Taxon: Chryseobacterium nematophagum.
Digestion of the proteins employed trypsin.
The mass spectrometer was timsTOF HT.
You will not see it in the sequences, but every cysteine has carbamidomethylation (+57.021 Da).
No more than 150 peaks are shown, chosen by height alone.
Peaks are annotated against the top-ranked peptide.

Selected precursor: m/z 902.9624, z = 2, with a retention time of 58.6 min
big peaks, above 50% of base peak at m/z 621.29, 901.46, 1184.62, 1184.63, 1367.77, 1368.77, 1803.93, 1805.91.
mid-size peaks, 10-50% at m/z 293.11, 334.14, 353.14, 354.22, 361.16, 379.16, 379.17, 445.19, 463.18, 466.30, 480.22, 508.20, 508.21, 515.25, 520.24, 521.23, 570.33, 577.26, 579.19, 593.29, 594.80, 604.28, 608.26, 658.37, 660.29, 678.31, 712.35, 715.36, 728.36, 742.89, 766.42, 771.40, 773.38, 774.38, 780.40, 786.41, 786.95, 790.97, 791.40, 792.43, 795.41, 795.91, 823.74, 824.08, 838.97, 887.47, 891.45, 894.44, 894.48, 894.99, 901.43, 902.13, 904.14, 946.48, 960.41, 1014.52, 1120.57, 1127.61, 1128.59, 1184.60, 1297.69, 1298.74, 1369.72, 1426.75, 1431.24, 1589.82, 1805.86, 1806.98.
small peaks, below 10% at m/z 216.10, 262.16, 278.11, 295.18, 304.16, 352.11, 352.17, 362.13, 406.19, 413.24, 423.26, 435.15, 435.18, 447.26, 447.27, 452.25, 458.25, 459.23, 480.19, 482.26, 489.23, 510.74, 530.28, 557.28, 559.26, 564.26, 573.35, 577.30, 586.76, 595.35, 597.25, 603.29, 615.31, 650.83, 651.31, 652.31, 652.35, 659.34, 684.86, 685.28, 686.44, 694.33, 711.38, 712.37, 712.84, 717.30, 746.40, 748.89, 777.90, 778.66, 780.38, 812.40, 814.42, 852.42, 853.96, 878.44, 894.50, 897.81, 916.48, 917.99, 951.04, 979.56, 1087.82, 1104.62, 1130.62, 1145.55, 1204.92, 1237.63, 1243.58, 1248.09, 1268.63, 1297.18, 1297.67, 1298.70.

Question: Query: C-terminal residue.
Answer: Lysine, symbol K.

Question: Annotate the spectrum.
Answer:
  216.10 b2
  361.16 b3-H2O
  362.13 b3-NH3
  379.16 b3
  413.24 int. ELGL
  445.19 int. LDES
  508.21 b4
  520.24 int. NYEL
  570.33 y4
  593.29 a5
  621.29 b5
  660.29 b6-H2O
  678.31 b6
  773.38 b7-H2O
  774.38 b7-H2O M+1
  786.41 y6
  791.40 b7
  795.41 y13^2+
  795.91 y13^2+ M+1
  852.42 y14^2+
  887.47 b8-NH3
  894.44 p-NH3^2+
  1014.52 y8
  1127.61 y9
  1184.62 y10
  1297.69 y11
  1298.70 y11 M+1
  1426.75 y12
  1589.82 y13

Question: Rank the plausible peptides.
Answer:
* TNYELGLLDESLYFK (prob. 0.99)

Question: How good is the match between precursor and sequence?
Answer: From the calculated m/z, 902.9538, an error of +9.5 ppm follows.